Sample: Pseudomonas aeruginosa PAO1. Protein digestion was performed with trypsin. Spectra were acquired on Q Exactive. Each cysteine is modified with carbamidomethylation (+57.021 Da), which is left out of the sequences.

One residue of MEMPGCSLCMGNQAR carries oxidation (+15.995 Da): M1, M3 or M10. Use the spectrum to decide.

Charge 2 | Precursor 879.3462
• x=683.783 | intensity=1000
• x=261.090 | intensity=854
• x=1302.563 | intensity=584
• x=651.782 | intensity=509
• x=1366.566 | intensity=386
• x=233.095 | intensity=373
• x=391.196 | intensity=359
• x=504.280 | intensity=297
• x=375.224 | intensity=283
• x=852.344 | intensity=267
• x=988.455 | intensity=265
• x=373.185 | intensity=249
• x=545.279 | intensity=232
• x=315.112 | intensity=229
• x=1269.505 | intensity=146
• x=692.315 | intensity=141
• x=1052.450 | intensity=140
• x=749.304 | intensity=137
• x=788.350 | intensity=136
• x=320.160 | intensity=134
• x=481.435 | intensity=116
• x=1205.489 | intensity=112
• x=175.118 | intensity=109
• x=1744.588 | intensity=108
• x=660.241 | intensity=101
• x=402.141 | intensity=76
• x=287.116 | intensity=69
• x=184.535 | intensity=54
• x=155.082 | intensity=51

The modification is assigned to M10: MEMPGCSLCM(ox)GNQAR. Checked against y12++ at 683.783, y7 at 852.344 and y12 at 1366.566: M10 fits, no fit for M3. The ion evidence from b2 at 261.090, y12++ at 683.783 and y12 at 1366.566 matches a modified M10 and not a modification on M1.

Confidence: 0.99
Assignments: 175.118: y1 +R; 545.279: y5; 692.315: y6 +M(ox); 852.344: y7 +C; 1052.450: y9 +SL; 1269.505: y11 +GC; 1366.566: y12 +P; 683.783: y12++; 749.304: y13++ +M; 261.090: b2 +ME; 788.350: y7-CH4SO; 988.455: y9-CH4SO; 1302.563: y12-CH4SO; 651.782: y12-CH4SO++; 233.095: a2; 155.082: int PG; 315.112: int PGC; 402.141: int PGCS